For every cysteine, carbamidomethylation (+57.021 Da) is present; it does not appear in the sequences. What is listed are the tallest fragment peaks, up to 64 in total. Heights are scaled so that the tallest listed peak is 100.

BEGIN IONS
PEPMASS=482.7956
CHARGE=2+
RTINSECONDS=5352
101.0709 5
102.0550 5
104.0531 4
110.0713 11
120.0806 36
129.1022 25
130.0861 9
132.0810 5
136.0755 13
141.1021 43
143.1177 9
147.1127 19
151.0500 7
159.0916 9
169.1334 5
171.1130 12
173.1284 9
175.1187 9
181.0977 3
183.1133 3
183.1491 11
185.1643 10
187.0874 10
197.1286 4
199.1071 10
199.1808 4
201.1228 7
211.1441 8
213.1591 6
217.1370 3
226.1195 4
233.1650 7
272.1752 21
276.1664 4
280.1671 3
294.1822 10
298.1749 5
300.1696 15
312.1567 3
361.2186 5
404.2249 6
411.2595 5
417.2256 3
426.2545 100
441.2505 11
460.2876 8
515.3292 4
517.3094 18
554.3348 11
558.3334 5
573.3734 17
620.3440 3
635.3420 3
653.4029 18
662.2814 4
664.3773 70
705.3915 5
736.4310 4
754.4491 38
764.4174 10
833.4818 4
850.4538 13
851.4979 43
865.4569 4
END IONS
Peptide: IPTVLFFK
Posterior probability: 99%
Lower-ranked matches: none found
Molecular formula: C50H77N9O10
Monoisotopic mass: 963.5793 Da
Share of listed intensity explained: 52%
Cleavages seen: 7 of 7
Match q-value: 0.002
Measured neutral mass: 963.577 Da
Peak identities:
y7++: 426.2545
y7: 851.4979
y6: 754.4491
Imm-F: 120.0806
y1-H2O: 129.1022
y1: 147.1127
y5: 653.4029
PT-CO internal: 171.1130
a2: 183.1491
y4: 554.3348
y3: 441.2505
PT internal: 199.1071
y2: 294.1822
VL-CO internal: 185.1643
TV-CO internal: 173.1284
y1-NH3: 130.0861
b2: 211.1441
TV internal: 201.1228
VL internal: 213.1591
b4: 411.2595
PTV internal: 298.1749
PTVLFF internal: 705.3915
TV-H2O internal: 183.1133
PT-H2O internal: 181.0977
PTV-H2O internal: 280.1671

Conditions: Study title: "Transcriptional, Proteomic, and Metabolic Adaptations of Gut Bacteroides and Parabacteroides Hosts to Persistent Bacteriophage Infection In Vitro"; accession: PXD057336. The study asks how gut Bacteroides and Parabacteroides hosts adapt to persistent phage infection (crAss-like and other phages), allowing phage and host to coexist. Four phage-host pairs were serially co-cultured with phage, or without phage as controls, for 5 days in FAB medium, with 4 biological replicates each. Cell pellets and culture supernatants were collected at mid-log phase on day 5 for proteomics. Protease used: trypsin. Spectra from Orbitrap Exploris 480, fragmentation method HCD.